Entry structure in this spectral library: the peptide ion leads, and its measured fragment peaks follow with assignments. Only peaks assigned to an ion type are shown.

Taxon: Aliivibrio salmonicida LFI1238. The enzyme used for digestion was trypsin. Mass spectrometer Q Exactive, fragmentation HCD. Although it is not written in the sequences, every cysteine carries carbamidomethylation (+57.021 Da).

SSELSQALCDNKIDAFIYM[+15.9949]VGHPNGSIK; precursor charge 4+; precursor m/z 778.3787
215.14,19% int EL-28
216.10,33% int SQ
217.08,13% int SE
243.13,14% int EL
269.12,9% int PNG
286.10,100% b3-18
287.13,36% int SQA
300.16,19% int IDA
304.11,60% b3
334.14,12% int DAF
399.19,12% b4-18
400.22,11% int LSQA
404.25,7% y4
417.20,12% b4
447.22,9% int IDAF
518.29,8% y5
577.80,12% y11-64^2
609.80,18% y11^2
615.35,92% y6
666.34,9% y12^2
752.41,19% y7
803.39,9% y21^3
809.43,51% y8
832.91,9% y15^2
889.45,7% y16^2
898.77,13% y24^3
908.50,29% y9
991.53,14% y10-64
1055.53,18% y10
1148.05,9% y20^2
1148.55,18% y20^2 iso1
1154.59,22% y11-64
1218.59,29% y11
Certainty: near certain

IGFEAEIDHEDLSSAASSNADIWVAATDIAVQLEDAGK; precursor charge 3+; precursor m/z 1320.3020
275.17,31% y3
286.15,15% int WV
299.17,9% int AVQ
300.17,8% b3-18
301.11,18% int NAD
334.14,8% int GFE
357.19,9% int WVA
359.16,10% int AATD
360.15,14% int ASSN
388.15,14% int SNAD
390.20,35% y4
405.18,9% int GFEA
415.20,9% int DIW
447.22,8% b4
486.22,8% int QLED
501.23,11% y5-18
519.24,37% y5
632.32,49% y6
647.30,11% b6
742.37,16% b7-18
743.36,29% y7-17
760.38,50% b7
798.86,8% b15-18^2
799.36,10% b15-18^2 iso1
859.45,48% y8
877.89,8% b17-18^2
930.49,64% y9
1012.47,8% b9
1022.96,16% b20^2
1043.57,33% y10
1071.96,8% b21-17^2
1080.47,26% b21^2
1141.51,9% b10
1158.60,41% y11
1230.05,11% b23^2
1230.56,17% b23^2 iso1
1256.54,31% b11
1259.65,51% y12
1330.68,62% y13
1369.62,27% b12
1383.71,12% y14-18
1401.72,100% y14
1438.65,17% b13-18
1456.66,19% b13
1500.79,47% y15
1525.67,9% b14-18
1526.68,10% b14-18 iso1
1543.69,12% b14
1596.71,15% b15-18
1597.72,19% b15-18 iso1
1614.72,26% b15
1685.76,45% b16
1754.78,8% b17-18
1772.80,9% b17
2159.95,8% b21
Certainty: near certain

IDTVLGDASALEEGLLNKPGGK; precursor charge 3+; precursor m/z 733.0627
159.08,7% int AS
171.11,6% int LG
185.16,7% int VL-28
199.07,8% int DT-18
199.18,8% int LL-28
201.12,44% a2
204.13,8% y2
212.10,10% int PGG
213.16,6% int VL
217.08,16% int DT
227.18,8% int LL
229.12,63% b2
230.11,6% int ASA
243.13,7% int LE
243.14,13% y3-18
244.09,7% int GDA
261.16,13% y3
286.14,21% int LGD
298.14,31% int DTV-18
312.16,67% b3-18
316.15,19% int DTV
330.17,50% b3
340.20,8% y4-18
357.18,7% int LGDA
358.21,100% y4
401.24,8% a4
411.22,22% b4-18
429.23,15% b4
486.30,23% y5
583.32,5% y6-17
600.35,28% y6
706.89,9% y14^2
713.43,24% y7
742.41,9% y15^2
799.92,7% y16^2
826.51,7% y8
828.43,25% y17^2
883.54,33% y9
884.98,24% y18^2
1012.58,30% y10
1123.61,6% y11-18
1124.61,6% y11-18 iso1
1141.62,33% y11
1254.71,26% y12
1325.74,12% y13
1412.77,11% y14
Certainty: near certain

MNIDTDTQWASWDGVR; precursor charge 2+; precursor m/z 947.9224
158.09,4% y1-17
159.09,2% imm. W
175.12,19% y1
199.07,3% int DT-18
200.14,10% int NI-28
217.08,8% int DT
218.10,6% a2
228.13,9% int NI
229.06,15% b2-17
229.12,6% int ID
230.11,3% int TQ
246.09,100% b2
314.10,3% int DTD-18
314.18,2% y3-17
330.17,3% int IDT
331.21,73% y3
332.11,2% int DTD
342.15,4% b3-17
343.16,6% int NID
359.17,10% b3
429.21,3% y4-17
433.15,3% int DTDT
445.19,3% int IDTD
446.24,12% y4
457.17,5% b4-17
474.20,8% b4
575.25,3% b5
632.31,13% y5
719.35,33% y6
790.38,40% y7
976.46,41% y8
1087.50,6% y9-17
1104.52,15% y9
1205.57,20% y10
1320.60,15% y11
1421.64,15% y12
1518.66,4% y13-18
1519.66,5% y13-17
1536.67,18% y13
1649.76,4% y14
Certainty: near certain